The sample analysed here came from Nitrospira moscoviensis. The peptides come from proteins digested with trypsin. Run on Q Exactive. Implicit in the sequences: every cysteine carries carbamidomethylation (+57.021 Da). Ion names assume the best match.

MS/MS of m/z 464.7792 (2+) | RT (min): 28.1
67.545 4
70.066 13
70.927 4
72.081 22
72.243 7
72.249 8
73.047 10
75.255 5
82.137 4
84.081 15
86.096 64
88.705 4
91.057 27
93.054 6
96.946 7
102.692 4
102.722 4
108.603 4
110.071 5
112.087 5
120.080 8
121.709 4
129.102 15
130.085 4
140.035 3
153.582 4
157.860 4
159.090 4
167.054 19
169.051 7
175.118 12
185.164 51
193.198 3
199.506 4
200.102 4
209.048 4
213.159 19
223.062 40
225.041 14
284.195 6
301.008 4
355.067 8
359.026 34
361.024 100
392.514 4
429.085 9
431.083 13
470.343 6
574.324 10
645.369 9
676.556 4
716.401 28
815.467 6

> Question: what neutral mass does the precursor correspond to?
First m/z − 1.00728, then × 2: 927.544 Da.

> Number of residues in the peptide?
Residues: 10.

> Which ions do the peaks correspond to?
- 175.12: y1
- 574.32: y6
- 645.37: y7
- 716.40: y8
- 815.47: y9
- 213.16: b2
- 284.20: b3
- 185.16: a2
- 200.10: int. AAG
- 72.08: Imm-V
- 86.10: Imm-L/I
- 112.09: Imm-R-NH3

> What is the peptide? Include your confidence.
* IVAAGALSAR | 0.99

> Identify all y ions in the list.
y1, y6, y7, y8 and y9.

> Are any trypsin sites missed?
Zero missed sites.

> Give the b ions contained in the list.
b2 and b3.

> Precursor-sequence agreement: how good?
We calculate m/z 464.7824, so the error is -6.8 ppm.